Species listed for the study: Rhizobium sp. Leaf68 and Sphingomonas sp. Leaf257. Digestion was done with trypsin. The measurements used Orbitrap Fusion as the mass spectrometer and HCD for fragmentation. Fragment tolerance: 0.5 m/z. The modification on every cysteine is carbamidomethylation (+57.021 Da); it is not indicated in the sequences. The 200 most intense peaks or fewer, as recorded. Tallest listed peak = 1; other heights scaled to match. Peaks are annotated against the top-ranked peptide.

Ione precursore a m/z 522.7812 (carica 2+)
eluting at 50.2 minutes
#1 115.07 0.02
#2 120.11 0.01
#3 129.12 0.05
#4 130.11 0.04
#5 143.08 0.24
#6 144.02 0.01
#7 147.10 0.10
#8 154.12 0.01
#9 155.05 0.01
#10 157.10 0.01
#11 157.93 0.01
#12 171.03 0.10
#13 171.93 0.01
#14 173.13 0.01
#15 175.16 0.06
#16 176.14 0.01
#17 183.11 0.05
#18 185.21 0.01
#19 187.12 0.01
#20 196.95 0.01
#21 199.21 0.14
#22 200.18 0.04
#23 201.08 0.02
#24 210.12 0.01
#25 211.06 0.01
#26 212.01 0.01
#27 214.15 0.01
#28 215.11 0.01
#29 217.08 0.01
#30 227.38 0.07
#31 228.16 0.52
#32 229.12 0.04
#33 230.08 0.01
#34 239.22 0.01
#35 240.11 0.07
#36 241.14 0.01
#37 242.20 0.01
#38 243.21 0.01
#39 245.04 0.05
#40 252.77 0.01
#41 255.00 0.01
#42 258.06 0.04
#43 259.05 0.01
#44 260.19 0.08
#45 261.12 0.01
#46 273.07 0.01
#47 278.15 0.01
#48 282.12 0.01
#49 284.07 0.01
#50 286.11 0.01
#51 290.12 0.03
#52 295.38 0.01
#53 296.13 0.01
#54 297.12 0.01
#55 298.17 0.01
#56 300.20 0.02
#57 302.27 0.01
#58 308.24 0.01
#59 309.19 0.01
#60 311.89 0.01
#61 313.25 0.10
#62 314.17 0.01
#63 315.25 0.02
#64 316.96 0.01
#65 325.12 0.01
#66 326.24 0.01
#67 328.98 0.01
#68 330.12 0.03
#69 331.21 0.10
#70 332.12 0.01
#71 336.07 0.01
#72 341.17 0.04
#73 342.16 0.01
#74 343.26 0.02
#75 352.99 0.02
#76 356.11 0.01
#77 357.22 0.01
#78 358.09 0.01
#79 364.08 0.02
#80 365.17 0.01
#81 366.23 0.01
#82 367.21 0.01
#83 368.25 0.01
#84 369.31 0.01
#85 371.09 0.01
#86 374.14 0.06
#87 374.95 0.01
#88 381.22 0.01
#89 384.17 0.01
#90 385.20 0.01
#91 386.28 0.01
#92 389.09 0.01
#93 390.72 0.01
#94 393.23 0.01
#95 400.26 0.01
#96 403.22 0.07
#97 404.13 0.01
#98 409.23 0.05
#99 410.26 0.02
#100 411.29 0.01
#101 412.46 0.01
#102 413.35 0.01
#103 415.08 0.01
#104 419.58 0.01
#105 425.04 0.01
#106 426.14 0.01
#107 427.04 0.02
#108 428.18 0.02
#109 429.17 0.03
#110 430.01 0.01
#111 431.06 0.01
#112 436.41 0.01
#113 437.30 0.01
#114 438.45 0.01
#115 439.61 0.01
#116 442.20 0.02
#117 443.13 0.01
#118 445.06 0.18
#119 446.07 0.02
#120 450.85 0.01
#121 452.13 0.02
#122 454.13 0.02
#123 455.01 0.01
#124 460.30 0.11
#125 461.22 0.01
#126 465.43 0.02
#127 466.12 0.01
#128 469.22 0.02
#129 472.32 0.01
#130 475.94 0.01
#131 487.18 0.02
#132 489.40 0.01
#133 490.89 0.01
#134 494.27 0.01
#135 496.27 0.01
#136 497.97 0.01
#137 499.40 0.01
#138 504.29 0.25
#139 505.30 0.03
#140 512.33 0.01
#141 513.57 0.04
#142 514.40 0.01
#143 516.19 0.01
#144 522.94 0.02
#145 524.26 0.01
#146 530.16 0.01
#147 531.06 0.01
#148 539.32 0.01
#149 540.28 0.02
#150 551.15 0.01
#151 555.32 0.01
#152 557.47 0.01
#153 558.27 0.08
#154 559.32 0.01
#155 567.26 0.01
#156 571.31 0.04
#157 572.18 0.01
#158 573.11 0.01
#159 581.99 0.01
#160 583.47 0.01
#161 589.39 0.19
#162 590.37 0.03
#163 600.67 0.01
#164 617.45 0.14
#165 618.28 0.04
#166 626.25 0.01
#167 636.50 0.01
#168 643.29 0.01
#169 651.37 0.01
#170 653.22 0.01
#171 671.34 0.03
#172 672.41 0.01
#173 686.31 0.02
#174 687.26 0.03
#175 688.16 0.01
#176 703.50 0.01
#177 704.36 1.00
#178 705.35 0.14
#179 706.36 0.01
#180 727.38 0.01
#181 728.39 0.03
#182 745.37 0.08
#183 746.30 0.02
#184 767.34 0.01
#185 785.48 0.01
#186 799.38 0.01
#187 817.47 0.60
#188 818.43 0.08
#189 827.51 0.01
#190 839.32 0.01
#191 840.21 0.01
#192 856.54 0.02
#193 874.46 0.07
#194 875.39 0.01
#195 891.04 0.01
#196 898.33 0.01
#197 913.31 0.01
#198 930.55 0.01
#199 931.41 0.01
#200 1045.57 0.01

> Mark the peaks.
ion	m/z
y1 +K	147.10
y2 +L	260.19
y3 +A	331.21
y4 +E	460.30
y5 +E	589.39
y6 +D	704.36
y7 +I	817.47
y7++	409.23
b3 +GGL	228.16
b4 +I	341.17
y1-H2O	129.12
y5-H2O	571.31
y6-NH3	687.26
a4 or y3-H2O	313.25
y4 isotope	461.22
y5-H2O isotope	572.18
y5 isotope	590.37
y6-NH3 isotope	688.16
y6 isotope	705.35
y7 isotope	818.43

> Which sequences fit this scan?
GGLIDEEALK (prob. 0.99)

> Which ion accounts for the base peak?
m/z 704.36, ion y6, the last 6 residues (DEEALK), charge 1+.